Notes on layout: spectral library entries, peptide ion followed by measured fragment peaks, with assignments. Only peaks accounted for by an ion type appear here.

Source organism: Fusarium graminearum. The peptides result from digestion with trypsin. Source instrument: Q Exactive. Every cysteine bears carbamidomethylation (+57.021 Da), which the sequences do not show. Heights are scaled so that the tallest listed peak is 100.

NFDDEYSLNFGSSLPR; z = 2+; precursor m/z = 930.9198
[136.076,33] = Y immonium
[175.119,16] = y1
[234.124,61] = a2
[245.094,10] = b2-NH3
[262.119,27] = b2
[272.172,30] = y2
[377.145,11] = b3
[492.179,10] = b4
[616.344,47] = y6
[763.414,37] = y7
[877.455,56] = y8
[990.541,34] = y9
[1077.572,100] = y10
[1240.636,72] = y11
[1369.684,17] = y12
[1484.693,20] = y13
[1599.733,49] = y14
Estimated confidence: near certain

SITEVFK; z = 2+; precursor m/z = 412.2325
[60.045,6] = a1
[72.082,3] = V immonium
[74.061,2] = T immonium
[84.045,1] = E-H2O immonium
[84.082,4] = K-NH3 immonium
[86.097,27] = L/I immonium
[102.056,1] = E immonium
[120.081,6] = F immonium
[129.103,8] = y1-H2O
[130.087,4] = y1-NH3
[147.113,10] = y1
[173.129,100] = a2
[201.124,9] = b2
[203.103,3] = TE-CO internal
[219.150,2] = VF-CO internal
[231.098,19] = TE internal
[247.145,1] = VF internal
[276.171,3] = y2-H2O
[294.182,20] = y2
[330.167,11] = TEV internal
[393.250,8] = y3
[403.227,1] = p-H2O(2+)
[522.295,2] = y4
[623.341,14] = y5
Estimated confidence: near certain

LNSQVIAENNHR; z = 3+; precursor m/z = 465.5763
[101.072,14] = Q immonium
[102.056,7] = E immonium
[110.072,9] = H immonium
[175.120,24] = y1
[185.165,18] = VI-CO internal
[198.088,4] = SQ-H2O internal
[200.140,14] = a2
[202.083,8] = NS internal
[211.108,18] = b2-NH3
[213.160,6] = VI internal
[216.098,55] = SQ internal
[228.135,21] = b2
[297.156,6] = b3-H2O
[298.139,6] = b3-NH3
[312.132,7] = NSQ-H2O internal
[312.178,10] = y2
[315.167,29] = b3
[326.151,4] = y5-H2O(2+)
[330.142,14] = NSQ internal
[370.676,16] = y6(2+)
[426.221,9] = y3
[427.218,10] = y7(2+)
[429.210,8] = NSQV internal
[476.753,6] = y8(2+)
[523.236,5] = y4-NH3
[532.271,7] = y9-NH3(2+)
[540.265,25] = y4
[651.302,5] = y5-H2O
[652.280,5] = y5-NH3
[669.308,34] = y5
[723.320,12] = y6-NH3
[740.345,100] = y6
[836.403,7] = y7-NH3
[853.430,72] = y7
[952.499,31] = y8
Estimated confidence: near certain

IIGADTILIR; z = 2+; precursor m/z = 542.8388
[86.097,100] = L/I immonium
[129.066,1] = GA internal
[171.113,2] = IG internal
[175.120,8] = y1
[199.181,61] = a2
[227.176,12] = b2
[271.178,1] = y2-NH3
[284.198,5] = b3
[288.204,2] = y2
[345.142,2] = GADT internal
[357.179,1] = IGAD internal
[384.262,2] = y3-NH3
[401.288,2] = y3
[514.372,2] = y4
[553.298,1] = b6-H2O
[571.313,2] = b6
[615.421,17] = y5
[730.449,9] = y6
[801.486,6] = y7
[840.499,2] = y8-H2O
[858.507,89] = y8
[971.592,8] = y9
Estimated confidence: near certain

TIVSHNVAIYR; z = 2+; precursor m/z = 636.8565
[110.072,21] = H immonium
[136.076,2] = Y immonium
[158.093,2] = y1-NH3
[175.120,13] = y1
[187.110,4] = VS internal
[187.145,100] = a2
[197.104,3] = SH-CO internal
[207.089,2] = SH-H2O internal
[215.140,59] = b2
[225.099,15] = SH internal
[252.110,4] = HN internal
[285.157,2] = NVA internal
[306.157,2] = VSH-H2O internal
[314.208,7] = b3
[321.158,5] = y2-NH3
[324.166,3] = VSH internal
[338.183,8] = y2
[339.142,5] = SHN internal
[428.230,3] = y7-NH3(2+)
[436.742,27] = y7(2+)
[438.211,6] = VSHN internal
[451.267,5] = y3
[471.253,3] = y8-H2O(2+)
[471.747,2] = y8-NH3(2+)
[480.258,29] = y8(2+)
[510.305,3] = a5
[520.288,2] = b5-H2O
[520.789,3] = y9-H2O(2+)
[522.305,18] = y4
[529.792,27] = y9(2+)
[538.297,2] = b5
[586.336,4] = y10(2+)
[621.374,18] = y5
[627.855,2] = p-H2O(2+)
[628.352,3] = p-NH3(2+)
[652.341,3] = b6
[718.391,3] = y6-NH3
[735.417,50] = y6
[751.410,2] = b7
[822.450,2] = b8
[872.476,27] = y7
[941.490,3] = y8-H2O
[942.498,3] = y8-H2O iso1
[959.508,61] = y8
[1040.565,2] = y9-H2O
[1041.547,3] = y9-NH3
[1058.578,43] = y9
Estimated confidence: near certain